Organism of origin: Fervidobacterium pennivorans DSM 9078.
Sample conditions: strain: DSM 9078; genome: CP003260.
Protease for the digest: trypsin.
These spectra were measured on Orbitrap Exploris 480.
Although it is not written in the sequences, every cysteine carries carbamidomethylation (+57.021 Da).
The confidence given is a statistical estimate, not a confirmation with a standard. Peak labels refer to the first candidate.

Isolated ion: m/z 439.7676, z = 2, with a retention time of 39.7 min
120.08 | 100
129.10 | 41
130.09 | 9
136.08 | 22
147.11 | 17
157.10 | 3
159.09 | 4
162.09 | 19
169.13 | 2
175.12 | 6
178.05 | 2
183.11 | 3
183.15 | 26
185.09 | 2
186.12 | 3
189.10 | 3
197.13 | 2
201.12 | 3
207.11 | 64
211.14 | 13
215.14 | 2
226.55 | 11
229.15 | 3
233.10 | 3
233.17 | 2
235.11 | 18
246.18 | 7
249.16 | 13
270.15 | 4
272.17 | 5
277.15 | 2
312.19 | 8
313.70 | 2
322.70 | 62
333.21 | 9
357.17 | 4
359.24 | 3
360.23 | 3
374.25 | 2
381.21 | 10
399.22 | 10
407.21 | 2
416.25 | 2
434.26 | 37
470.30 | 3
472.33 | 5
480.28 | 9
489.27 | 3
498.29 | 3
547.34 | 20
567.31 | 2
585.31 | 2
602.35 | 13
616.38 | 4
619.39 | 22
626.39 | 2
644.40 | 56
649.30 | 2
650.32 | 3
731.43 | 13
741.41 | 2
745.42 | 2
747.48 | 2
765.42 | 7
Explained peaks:
ion	m/z
y1	175.12
y3	359.24
y4	472.33
y5	619.39
y6	747.48
y6^2+	374.25
b3	407.21
immonium F	120.08
Candidate: MKFIIAR - very likely
PTMs: none
Formula: C41H71N11O8S
Monoisotopic mass: 877.5208 Da
Precursor error: -0.2 ppm
Intensity explained: 19%
Bonds covered: 5 of 6
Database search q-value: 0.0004
Neutral mass: 877.521 Da
Further peaks fit a co-eluting peptide: FSPITSVK [z=2] - y1 147.11, b2 235.11, y2 246.18, y3 333.21, y4 434.26, y5 547.34, y6 644.40, y7 731.43